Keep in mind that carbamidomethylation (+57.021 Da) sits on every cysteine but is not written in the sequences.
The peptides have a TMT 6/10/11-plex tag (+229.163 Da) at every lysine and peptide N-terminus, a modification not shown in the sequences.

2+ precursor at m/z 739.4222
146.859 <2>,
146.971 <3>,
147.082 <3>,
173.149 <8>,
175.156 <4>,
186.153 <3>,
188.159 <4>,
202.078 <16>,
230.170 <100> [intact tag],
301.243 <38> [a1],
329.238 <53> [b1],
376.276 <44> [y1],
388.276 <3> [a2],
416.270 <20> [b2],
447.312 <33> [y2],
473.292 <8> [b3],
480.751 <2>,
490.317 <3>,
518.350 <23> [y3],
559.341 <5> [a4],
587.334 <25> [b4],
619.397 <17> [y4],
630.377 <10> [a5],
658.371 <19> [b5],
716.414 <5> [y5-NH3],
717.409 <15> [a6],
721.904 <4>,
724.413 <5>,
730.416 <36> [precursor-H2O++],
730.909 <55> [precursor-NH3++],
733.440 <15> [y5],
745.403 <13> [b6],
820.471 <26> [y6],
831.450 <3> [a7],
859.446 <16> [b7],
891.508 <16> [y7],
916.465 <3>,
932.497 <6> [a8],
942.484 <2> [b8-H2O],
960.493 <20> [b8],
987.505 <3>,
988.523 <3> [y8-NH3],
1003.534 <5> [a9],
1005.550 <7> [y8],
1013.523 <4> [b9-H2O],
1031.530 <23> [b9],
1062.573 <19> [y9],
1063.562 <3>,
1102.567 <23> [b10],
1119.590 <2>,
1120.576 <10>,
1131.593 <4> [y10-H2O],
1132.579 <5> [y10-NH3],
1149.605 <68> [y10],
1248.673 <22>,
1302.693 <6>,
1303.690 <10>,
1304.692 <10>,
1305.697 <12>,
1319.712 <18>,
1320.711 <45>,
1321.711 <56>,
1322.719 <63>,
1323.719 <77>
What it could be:
1. VSGNASNTAAK (confidence 99%)
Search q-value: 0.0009
Source protein: SH3 domain-containing protein (EU348_04815, A0A411DJK0)
Position in protein: 34-44
Neutral mass: 1476.830 Da
Specificity: one end was not made by the enzyme
Order not fixed by the main ion series: none

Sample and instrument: Sample organism: Chryseobacterium sp. P567. Recorded for this sample: strain: WX1; material: cells; time: 24 h; medium: doxycycline degradation medium. Proteolytic enzyme: trypsin. Fragmentation was carried out by HCD, with Orbitrap Exploris 480 as the instrument.